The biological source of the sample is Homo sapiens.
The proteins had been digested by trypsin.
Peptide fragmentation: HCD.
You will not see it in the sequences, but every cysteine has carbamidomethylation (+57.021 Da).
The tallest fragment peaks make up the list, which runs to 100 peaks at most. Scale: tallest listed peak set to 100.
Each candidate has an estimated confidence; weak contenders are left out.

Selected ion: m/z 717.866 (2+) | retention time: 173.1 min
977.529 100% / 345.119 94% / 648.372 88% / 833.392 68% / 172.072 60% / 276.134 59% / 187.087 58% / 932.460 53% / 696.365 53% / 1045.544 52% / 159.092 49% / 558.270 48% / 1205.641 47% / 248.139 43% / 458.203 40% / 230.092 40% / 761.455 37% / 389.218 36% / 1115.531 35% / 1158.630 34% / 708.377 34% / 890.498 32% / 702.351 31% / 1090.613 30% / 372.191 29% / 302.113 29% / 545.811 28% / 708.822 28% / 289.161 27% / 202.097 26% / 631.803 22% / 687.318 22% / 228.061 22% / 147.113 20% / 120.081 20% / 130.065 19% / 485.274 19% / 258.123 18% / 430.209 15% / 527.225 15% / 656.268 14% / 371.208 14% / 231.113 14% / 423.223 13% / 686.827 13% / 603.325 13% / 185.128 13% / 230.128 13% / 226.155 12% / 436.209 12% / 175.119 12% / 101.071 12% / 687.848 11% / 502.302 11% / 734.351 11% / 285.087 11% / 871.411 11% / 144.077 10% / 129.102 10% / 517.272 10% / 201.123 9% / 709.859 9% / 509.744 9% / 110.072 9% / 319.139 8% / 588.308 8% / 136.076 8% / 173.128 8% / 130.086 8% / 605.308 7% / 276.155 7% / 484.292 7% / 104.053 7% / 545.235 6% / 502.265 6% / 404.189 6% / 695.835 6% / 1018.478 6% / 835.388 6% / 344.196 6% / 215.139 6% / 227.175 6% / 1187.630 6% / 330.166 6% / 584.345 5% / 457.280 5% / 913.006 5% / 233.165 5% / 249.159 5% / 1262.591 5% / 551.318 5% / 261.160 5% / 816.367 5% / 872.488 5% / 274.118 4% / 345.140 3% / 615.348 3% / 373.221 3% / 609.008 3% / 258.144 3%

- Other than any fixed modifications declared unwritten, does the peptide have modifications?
  The answer is yes: carbamylation on the N-terminus.

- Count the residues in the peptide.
  11 residues in total.

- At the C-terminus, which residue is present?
  It is lysine (K).

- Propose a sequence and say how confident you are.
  {"[Carbamyl]-WDLSELPKFEK": "confident"}

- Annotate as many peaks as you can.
  y1+ (147.113), y2+ (276.155), y3+ (423.223), y4+ (551.318), y5+ (648.372), y6+ (761.455), y7+ (890.498), y8+ (977.529), y9+ (1090.613), y9++ (545.811), y10+ (1205.641), y10++ (603.325), b1+ (230.092), b2+ (345.119), b3+ (458.203), b4+ (545.235), y1-H2O+ (129.102), y1-NH3+ (130.086), y2-H2O+ (258.144), y7-H2O+ (872.488), y10-H2O+ (1187.630), b4-H2O+ (527.225), b5-H2O+ (656.268), a1+ (202.097), a3+ (430.209), internal LSE (330.166), internal PKF (373.221), internal PKFE (502.265), imm F (120.081), imm W (159.092)

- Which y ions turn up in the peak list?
  y1, y2, y3, y4, y5, y6, y7, y8, y9 and y10.

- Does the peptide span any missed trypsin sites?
  Yes: after K8 (1 in all).